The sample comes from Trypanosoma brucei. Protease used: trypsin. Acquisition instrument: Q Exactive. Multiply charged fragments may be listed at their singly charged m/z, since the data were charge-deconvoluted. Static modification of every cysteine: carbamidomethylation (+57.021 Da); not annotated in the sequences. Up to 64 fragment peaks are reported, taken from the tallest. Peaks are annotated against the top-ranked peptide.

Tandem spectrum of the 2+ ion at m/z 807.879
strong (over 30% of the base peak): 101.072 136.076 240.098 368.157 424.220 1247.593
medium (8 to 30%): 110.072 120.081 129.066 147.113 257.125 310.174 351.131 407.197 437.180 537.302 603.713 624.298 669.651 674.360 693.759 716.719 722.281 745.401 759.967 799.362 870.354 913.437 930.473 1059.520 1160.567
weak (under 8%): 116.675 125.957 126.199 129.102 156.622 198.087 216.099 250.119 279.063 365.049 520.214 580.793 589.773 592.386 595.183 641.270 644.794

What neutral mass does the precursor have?
It comes to 1613.743 Da, via (m/z − 1.00728) × 2.

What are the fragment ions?
147.113 → y1
310.174 → y2
424.220 → y3
537.302 → y4
674.360 → y5
745.401 → y6
930.473 → y8
1059.520 → y9
1160.567 → y10
580.793 → y10^2+
1247.593 → y11
624.298 → y11^2+
240.098 → b2
368.157 → b3
870.354 → b8
129.102 → y1-18
407.197 → y3-17
913.437 → y8-17
351.131 → b3-17
437.180 → b4-18
644.794 → b12-17^2+
799.362 → prec-17^2+
198.087 → internal-QS-18
216.099 → internal-QS
257.125 → internal-QQ
101.072 → imm Q
110.072 → imm H
136.076 → imm Y

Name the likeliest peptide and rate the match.
(pyro)-QQQSTENAAHLNYK
Est. probability: 99%

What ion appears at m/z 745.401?
The peak at m/z 745.401 comes from y6, that is, the last 6 residues (AHLNYK), charge 1+.

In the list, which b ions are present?
b2, b3 and b8.

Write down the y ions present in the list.
y1, y2, y3, y4, y5, y6, y8, y9, y10 and y11.